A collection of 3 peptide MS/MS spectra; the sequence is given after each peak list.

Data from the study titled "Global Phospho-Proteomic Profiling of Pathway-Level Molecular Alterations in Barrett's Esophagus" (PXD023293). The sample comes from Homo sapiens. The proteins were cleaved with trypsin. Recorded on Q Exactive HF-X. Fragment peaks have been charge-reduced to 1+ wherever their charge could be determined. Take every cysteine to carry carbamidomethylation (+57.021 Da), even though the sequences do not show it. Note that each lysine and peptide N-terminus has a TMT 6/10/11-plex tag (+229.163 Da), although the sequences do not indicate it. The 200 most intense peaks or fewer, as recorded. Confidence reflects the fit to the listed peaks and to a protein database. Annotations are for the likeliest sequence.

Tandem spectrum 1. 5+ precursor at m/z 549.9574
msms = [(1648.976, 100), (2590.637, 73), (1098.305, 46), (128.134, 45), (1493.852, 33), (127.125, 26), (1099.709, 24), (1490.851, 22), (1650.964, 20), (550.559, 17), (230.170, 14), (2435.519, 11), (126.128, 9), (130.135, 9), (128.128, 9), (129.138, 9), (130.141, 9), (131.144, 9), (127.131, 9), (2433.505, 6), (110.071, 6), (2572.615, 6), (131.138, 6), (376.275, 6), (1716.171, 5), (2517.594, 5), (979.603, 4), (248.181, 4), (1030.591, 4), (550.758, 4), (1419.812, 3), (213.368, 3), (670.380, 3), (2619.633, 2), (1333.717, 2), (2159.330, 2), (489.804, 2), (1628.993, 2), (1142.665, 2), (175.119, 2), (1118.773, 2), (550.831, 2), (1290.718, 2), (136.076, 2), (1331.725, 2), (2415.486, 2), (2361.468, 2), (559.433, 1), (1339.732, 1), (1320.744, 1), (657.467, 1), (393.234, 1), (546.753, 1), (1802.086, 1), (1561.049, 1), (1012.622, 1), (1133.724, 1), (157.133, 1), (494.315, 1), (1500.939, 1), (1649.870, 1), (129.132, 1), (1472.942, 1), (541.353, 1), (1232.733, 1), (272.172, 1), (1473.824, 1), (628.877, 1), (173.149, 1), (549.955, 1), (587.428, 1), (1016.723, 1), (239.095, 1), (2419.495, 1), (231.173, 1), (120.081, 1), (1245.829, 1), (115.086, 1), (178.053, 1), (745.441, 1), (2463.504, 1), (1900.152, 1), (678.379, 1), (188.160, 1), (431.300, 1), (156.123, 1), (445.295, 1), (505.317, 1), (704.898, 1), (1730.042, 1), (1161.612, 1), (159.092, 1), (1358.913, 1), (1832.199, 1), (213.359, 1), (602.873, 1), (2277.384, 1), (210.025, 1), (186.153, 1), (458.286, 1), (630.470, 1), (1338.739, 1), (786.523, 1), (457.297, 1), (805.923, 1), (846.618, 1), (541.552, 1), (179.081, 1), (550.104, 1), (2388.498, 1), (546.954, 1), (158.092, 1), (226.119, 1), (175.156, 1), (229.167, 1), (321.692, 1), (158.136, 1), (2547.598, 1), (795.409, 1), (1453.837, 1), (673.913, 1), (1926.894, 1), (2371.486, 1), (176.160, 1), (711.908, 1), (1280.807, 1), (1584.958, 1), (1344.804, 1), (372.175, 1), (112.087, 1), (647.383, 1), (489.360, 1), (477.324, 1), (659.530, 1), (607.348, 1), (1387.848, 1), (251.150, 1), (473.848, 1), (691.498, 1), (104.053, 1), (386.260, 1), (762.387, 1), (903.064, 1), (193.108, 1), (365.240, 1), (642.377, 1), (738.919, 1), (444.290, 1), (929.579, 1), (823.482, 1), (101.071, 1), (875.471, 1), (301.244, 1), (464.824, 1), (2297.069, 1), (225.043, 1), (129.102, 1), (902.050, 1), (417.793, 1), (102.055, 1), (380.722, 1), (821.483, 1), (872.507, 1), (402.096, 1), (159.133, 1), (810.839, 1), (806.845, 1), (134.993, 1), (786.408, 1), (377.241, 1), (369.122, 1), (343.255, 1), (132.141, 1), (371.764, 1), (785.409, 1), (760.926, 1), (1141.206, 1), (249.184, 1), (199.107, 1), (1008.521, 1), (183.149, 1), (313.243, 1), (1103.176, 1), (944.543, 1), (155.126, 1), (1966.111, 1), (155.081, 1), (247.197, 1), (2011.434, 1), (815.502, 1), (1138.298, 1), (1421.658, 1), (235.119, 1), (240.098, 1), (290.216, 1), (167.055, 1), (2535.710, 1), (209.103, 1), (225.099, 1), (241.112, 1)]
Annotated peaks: 376.275 (y1); 846.618 (y3); 1016.723 (y5); 1245.829 (y7); 1358.913 (y8); 1716.171 (y9); 2159.330 (y13); 587.428 (b1); 786.523 (b3); 458.286 (b4^2); 1030.591 (b5); 1387.848 (b6); 1500.939 (b7); 1628.993 (b8); 1730.042 (b9); 1900.152 (b11); 559.433 (a1); 630.470 (a2); 1472.942 (a7); 549.955 (parent^5); 101.071 (immonium Q); 102.055 (immonium E); 230.170 (cleaved tag); 126.128 (tag reporter); 127.125 (tag reporter); 127.131 (tag reporter); 128.128 (tag reporter); 128.134 (tag reporter); 129.132 (tag reporter); 129.138 (tag reporter); 130.135 (tag reporter); 130.141 (tag reporter); 131.138 (tag reporter); 131.144 (tag reporter); 132.141 (tag reporter 13C); 231.173 (cleaved tag 13C)
Sequence: KAQEDKLQTAVLKK
P(correct): 90%

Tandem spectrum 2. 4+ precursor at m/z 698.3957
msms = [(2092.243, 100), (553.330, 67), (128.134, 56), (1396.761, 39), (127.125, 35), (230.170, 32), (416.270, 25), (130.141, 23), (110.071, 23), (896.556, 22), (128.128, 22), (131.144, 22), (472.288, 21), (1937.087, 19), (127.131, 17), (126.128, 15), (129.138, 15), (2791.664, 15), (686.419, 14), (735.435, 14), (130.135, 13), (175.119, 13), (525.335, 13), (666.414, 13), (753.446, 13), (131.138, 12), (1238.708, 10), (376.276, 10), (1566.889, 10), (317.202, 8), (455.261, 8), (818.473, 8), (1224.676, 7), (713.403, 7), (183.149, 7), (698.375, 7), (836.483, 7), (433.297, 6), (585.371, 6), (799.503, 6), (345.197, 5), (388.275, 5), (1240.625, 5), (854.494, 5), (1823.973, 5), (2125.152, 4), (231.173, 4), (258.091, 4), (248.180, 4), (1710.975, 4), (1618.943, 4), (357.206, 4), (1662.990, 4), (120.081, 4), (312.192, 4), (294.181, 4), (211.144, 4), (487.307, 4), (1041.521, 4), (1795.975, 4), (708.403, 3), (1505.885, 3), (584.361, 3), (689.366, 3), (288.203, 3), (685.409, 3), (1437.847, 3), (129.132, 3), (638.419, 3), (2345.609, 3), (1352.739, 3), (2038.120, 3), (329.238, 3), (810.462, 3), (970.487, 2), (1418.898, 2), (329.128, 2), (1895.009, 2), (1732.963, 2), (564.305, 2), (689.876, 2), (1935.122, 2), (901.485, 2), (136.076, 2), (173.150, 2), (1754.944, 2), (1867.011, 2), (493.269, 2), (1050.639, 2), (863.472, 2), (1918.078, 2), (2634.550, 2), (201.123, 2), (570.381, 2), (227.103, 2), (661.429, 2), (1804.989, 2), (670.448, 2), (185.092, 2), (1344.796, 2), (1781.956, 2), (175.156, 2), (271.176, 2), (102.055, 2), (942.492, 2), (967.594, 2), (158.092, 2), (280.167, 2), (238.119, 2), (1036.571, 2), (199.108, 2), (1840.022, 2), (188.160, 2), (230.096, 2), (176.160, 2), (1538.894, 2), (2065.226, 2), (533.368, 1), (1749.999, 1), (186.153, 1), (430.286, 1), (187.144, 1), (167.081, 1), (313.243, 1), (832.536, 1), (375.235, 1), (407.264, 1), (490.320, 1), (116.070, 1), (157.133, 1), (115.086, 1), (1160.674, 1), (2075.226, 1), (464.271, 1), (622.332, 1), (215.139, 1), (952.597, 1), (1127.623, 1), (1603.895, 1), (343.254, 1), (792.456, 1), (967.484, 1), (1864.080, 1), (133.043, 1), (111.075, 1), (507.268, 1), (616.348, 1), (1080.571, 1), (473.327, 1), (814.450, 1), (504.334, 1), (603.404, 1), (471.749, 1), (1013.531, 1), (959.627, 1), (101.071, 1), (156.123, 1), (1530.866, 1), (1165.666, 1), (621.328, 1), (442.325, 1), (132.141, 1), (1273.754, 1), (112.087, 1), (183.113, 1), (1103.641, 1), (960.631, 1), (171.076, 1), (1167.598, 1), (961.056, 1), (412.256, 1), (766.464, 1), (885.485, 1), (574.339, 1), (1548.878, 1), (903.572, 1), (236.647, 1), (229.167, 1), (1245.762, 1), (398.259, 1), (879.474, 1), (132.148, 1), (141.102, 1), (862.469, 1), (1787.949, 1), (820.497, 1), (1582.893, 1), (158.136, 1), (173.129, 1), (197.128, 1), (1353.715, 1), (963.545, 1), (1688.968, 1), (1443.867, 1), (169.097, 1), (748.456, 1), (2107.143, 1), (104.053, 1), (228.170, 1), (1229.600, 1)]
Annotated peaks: 175.119 (y1); 288.203 (y2); 375.235 (y3); 472.288 (y4); 236.647 (y4^2); 585.371 (y5); 686.419 (y6); 799.503 (y7); 896.556 (y8); 967.594 (y9); 1127.623 (y10); 1224.676 (y11); 1353.715 (y12); 1710.975 (y13); 1840.022 (y14); 1937.087 (y15); 2038.120 (y16); 2125.152 (y17); 317.202 (b1); 416.270 (b2); 553.330 (b3); 666.414 (b4); 753.446 (b5); 854.494 (b6); 1437.847 (b9); 1566.889 (b10); 1823.973 (b12); 1895.009 (b13); 158.092 (y1-NH3); 271.176 (y2-NH3); 455.261 (y4-NH3); 2107.143 (y17-H2O); 398.259 (b2-H2O); 735.435 (b5-H2O); 836.483 (b6-H2O); 1548.878 (b10-H2O); 388.275 (a2); 525.335 (a3); 638.419 (a4); 1538.894 (a10); 1795.975 (a12); 1867.011 (a13); 141.102 (AP-CO internal); 167.081 (PS-H2O internal); 169.097 (AP internal); 173.129 (IS-CO internal); 183.113 (IS-H2O internal); 183.149 (PL-CO internal); 185.092 (PS internal); 187.144 (LT-CO internal); 197.128 (LT-H2O internal); 199.108 (TP internal); 201.123 (IS internal); 211.144 (PL internal); 215.139 (LT internal); 227.103 (PE internal); 230.096 (PC-CO internal); 258.091 (PC internal); 294.181 (PLT-H2O internal); 312.192 (PLT internal); 329.128 (PCA internal); 487.307 (EK internal); 584.361 (PEK internal); 616.348 (EKE internal); 685.409 (TPEK internal); 713.403 (PEKE internal); 970.487 (PEKEPC internal); 102.055 (immonium E); 110.071 (immonium H); 112.087 (immonium R-NH3); 133.043 (immonium C(cam)); 230.170 (cleaved tag); 126.128 (tag reporter); 127.125 (tag reporter); 127.131 (tag reporter); 128.128 (tag reporter); 128.134 (tag reporter); 129.132 (tag reporter); 129.138 (tag reporter); 130.135 (tag reporter); 130.141 (tag reporter); 131.138 (tag reporter); 131.144 (tag reporter); 111.075 (immonium H 13C); 132.141 (tag reporter 13C); 132.148 (tag reporter 13C); 231.173 (cleaved tag 13C)
Sequence: SVHISTPEKEPCAPLTIPSIR
P(correct): 99%

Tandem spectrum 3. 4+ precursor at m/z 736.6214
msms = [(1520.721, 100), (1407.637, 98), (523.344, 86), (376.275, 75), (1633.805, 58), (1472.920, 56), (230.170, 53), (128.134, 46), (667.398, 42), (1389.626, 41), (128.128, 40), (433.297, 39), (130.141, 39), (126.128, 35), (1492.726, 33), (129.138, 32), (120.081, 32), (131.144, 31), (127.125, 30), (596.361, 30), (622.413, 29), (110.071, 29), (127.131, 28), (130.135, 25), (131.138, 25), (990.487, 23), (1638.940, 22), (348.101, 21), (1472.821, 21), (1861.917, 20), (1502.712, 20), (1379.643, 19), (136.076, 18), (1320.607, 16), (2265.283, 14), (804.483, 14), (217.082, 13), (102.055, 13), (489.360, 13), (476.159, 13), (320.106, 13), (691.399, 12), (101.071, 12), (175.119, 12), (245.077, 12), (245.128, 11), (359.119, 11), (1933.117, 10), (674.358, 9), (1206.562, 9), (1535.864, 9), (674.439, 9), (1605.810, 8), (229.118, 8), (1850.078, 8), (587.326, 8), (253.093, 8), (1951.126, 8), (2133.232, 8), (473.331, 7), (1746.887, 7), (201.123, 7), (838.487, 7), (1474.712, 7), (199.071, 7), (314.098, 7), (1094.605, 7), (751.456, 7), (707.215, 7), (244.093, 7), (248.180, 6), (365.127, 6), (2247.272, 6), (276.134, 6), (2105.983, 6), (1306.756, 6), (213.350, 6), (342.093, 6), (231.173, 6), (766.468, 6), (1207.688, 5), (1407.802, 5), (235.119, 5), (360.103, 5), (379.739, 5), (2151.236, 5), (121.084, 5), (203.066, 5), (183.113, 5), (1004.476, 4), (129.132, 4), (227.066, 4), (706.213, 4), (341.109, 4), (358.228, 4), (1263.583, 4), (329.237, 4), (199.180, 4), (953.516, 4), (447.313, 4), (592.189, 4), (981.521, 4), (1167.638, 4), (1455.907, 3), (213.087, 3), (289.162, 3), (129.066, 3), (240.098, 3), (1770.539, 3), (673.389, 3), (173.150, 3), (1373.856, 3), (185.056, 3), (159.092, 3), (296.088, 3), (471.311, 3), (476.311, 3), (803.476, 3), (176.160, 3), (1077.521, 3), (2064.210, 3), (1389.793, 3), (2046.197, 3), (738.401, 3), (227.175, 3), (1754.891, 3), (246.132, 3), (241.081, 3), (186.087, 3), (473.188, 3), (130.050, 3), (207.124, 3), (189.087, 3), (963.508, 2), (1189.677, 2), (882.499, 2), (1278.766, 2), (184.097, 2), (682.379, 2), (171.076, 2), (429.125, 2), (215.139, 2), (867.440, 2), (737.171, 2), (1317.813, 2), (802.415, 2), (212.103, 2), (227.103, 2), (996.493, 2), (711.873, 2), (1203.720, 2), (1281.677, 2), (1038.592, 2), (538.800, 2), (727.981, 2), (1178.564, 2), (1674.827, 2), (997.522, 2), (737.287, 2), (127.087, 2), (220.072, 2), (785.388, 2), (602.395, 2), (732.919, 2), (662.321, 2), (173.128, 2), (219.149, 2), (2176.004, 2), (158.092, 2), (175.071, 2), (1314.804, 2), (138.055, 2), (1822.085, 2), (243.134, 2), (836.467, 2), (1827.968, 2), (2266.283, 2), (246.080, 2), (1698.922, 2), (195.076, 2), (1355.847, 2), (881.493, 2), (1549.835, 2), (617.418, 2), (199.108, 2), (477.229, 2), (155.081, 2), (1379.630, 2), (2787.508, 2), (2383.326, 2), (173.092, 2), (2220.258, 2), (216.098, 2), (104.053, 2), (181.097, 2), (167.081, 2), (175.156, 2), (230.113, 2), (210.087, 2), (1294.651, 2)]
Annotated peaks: 376.275 (y1); 523.344 (y2); 622.413 (y3); 751.456 (y4); 838.487 (y5); 953.516 (y6); 990.487 (b7); 1077.521 (b8); 1206.562 (b9); 1263.583 (b10); 1320.607 (b11); 1407.637 (b12); 1520.721 (b13); 1633.805 (b14); 1746.887 (b15); 1861.917 (b16); 2105.983 (b18); 1389.626 (b12-H2O); 1502.712 (b13-H2O); 2176.004 (b19-NH3); 1178.564 (a9); 1379.643 (a12); 1492.726 (a13); 1605.810 (a14); 173.128 (SL-CO internal); 175.071 (DS-CO internal); 183.113 (SL-H2O internal); 185.056 (DS-H2O internal); 189.087 (SE-CO internal); 199.071 (SE-H2O internal); 199.180 (LL-CO internal); 201.123 (SL internal); 203.066 (DS internal); 217.082 (SE internal); 227.066 (DE-H2O internal); 227.175 (LL internal); 229.118 (LD internal); 244.093 (EGG internal); 245.077 (DE internal); 342.093 (DED-H2O internal); 360.103 (DED internal); 473.188 (LDED internal); 102.055 (immonium E); 104.053 (immonium M); 120.081 (immonium F); 230.170 (cleaved tag); 126.128 (tag reporter); 127.125 (tag reporter); 127.131 (tag reporter); 128.128 (tag reporter); 128.134 (tag reporter); 129.132 (tag reporter); 129.138 (tag reporter); 130.135 (tag reporter); 130.141 (tag reporter); 131.138 (tag reporter); 131.144 (tag reporter); 121.084 (immonium F 13C); 231.173 (cleaved tag 13C); 246.080 (DE internal 13C)
Sequence: SSRPSMDSEGGSLLLDEDSEVFK
P(correct): 99%